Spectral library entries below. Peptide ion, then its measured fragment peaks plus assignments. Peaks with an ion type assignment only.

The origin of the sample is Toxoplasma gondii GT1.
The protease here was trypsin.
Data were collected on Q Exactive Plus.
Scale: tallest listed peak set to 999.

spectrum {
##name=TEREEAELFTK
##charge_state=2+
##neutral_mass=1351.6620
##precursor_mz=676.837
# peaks
102.055|93 imm. E
120.081|999 imm. F
129.102|748 y1-18
130.086|469 y1-17
147.112|780 y1
230.150|270 y2-18
248.160|960 y2
377.218|85 y3-18
395.227|363 y3
423.181|76 b7(2+)
508.311|89 y4
561.792|125 y9(2+)
603.777|120 b10(2+)
645.289|85 b5
667.831|302 precursor-18(2+)
668.325|111 precursor-17(2+)
845.364|919 b7
930.453|68 a8
958.442|911 b8
1077.517|357 a9
1105.516|661 b9
}
Confidence: confident, 99%